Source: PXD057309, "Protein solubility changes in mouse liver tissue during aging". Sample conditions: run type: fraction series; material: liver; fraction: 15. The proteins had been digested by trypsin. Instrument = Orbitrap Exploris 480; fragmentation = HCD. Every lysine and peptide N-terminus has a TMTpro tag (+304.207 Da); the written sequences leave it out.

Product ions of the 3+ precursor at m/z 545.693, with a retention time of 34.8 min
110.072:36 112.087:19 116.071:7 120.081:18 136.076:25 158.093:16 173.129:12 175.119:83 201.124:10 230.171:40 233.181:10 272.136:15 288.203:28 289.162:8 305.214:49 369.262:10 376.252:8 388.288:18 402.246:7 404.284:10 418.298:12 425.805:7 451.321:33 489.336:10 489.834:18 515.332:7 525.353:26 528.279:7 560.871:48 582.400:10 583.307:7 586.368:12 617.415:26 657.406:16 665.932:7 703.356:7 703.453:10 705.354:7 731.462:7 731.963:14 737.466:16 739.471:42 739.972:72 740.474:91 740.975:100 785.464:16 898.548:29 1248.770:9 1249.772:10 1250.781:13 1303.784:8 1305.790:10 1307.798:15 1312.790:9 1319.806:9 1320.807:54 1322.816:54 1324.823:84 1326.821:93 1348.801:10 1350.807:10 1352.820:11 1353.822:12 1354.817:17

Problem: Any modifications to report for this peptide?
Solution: Negative.

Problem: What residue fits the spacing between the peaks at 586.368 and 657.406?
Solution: Observed 71.038, residue mass 71.037, matched to alanine (A).

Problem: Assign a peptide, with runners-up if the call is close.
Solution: KLQAALINR 0.99

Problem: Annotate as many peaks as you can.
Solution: Imm-R-NH3 = 112.087, y1-NH3 = 158.093, y1 = 175.119, y2-NH3 = 272.136, y2 = 289.162, tag ion = 305.214, b1²⁺ = 369.262, y3 = 402.246, b2²⁺ = 425.805, b3²⁺ = 489.834, y4 = 515.332, b4²⁺ = 525.353, b5²⁺ = 560.871, y5 = 586.368, b6²⁺ = 617.415, y6 = 657.406, y7 = 785.464, y8 = 898.548

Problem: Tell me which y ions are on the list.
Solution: y1, y2, y3, y4, y5, y6, y7 and y8.